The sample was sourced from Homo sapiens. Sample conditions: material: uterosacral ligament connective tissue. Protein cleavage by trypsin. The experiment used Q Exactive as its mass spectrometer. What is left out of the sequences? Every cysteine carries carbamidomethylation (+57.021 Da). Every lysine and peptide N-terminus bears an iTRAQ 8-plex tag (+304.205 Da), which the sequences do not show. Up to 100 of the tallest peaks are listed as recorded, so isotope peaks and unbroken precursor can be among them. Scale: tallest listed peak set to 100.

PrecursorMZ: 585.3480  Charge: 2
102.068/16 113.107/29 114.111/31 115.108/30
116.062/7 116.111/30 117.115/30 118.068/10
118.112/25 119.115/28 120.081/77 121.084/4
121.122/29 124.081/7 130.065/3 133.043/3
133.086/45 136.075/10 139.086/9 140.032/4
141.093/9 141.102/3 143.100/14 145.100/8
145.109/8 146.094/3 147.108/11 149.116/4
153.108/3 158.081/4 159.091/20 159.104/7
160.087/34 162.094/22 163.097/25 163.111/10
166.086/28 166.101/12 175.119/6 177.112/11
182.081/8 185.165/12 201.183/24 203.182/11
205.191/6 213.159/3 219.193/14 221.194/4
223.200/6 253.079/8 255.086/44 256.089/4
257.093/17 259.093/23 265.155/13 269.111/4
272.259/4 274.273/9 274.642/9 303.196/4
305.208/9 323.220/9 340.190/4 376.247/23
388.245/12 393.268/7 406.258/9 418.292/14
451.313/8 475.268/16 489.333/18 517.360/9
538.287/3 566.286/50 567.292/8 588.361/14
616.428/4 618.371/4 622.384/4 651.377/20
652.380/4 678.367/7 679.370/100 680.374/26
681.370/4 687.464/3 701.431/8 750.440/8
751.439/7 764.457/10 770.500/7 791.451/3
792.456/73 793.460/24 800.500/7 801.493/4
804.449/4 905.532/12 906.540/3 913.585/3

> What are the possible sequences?
TCLLIVF 95%

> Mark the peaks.
- y(1), 166.086
- y(2), 265.155
- b(1), 406.258
- b(2), 566.286
- b(3), 679.370
- b(4), 792.456
- b(5), 905.532
- a(2), 538.287
- a(3), 651.377
- a(4), 764.457
- C(cam) immonium, 133.043
- reporter, 113.107
- reporter, 114.111
- reporter, 115.108
- reporter, 116.111
- reporter, 117.115
- reporter, 118.112
- reporter, 119.115
- reporter, 121.122
- b(2) iso1, 567.292
- a(3) iso1, 652.380
- b(3) iso1, 680.374
- b(4) iso1, 793.460
- b(5) iso1, 906.540

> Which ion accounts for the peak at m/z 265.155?
The identity of the m/z 265.155 peak is y(2): the last 2 residues (VF), charge 1+.

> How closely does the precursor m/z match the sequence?
Theory gives m/z 585.3489; the error is then -1.6 ppm.